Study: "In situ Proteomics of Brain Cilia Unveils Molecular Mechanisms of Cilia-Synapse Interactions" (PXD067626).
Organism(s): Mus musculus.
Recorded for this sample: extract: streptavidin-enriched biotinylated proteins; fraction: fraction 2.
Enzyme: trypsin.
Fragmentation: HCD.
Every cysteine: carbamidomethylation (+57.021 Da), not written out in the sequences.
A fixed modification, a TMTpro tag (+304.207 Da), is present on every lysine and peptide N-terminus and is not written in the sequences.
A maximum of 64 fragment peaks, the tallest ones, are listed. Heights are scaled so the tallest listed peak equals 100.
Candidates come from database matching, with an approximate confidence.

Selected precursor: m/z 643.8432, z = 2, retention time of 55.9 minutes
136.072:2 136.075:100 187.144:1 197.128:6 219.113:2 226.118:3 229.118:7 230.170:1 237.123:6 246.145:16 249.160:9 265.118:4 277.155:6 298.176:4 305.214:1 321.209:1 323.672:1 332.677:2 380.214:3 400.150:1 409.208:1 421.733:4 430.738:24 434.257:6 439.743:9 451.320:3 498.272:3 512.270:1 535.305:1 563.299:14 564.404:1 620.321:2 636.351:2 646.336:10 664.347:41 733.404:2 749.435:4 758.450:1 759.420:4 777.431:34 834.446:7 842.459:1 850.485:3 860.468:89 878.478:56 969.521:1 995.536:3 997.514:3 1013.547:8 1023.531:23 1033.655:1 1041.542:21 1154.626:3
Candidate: EETLTYLN, very strong, 99%
Mods: only the fixed ones; Precursor mass error: -0.6 ppm; Matched intensity: 83%; Cleavages seen: 7 of 7; Measured neutral mass: 1285.672 Da; Termini: one end was not made by the enzyme; Stretches of unproven order: none
Matched peaks:
* 136.075 = imm. Y
* 229.118 = y2-NH3+
* 237.123 = internal TY-CO
* 246.145 = y2+
* 249.160 = internal YL-CO
* 265.118 = internal TY
* 277.155 = internal YL
* 305.214 = intact tag
* 409.208 = y3+
* 434.257 = b1+
* 535.305 = a2+
* 563.299 = b2+
* 636.351 = a3+
* 646.336 = b3-H2O+
* 664.347 = b3+
* 749.435 = a4+
* 759.420 = b4-H2O+
* 777.431 = b4+
* 850.485 = a5+
* 860.468 = b5-H2O+
* 878.478 = b5+
* 1013.547 = a6+
* 1023.531 = b6-H2O+
* 1041.542 = b6+
* 1154.626 = b7+